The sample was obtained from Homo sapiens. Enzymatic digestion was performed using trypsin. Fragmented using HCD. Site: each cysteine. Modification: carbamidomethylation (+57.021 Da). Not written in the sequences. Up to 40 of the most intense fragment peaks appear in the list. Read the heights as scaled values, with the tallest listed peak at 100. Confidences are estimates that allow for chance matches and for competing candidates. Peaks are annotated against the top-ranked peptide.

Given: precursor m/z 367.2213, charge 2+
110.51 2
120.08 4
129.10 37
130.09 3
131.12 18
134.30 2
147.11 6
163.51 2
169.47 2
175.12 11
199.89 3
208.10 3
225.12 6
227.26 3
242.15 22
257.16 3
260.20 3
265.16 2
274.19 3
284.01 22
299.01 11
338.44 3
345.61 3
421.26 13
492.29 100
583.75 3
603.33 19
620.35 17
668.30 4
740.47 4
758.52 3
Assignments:
175.12  y1 +R
274.19  y2 +V
421.26  y3 +F
492.29  y4 +A
620.35  y5 +Q
242.15  b2 +LQ
257.16  y2-NH3
603.33  y5-NH3
225.12  b2-NH3
120.08  immonium F
Possible sequences:
1) LQAFVR (confidence 50%)
2) IQAFVR (confidence 50%)
I/L variants: identical fragment masses.
Measured neutral mass: 732.428 Da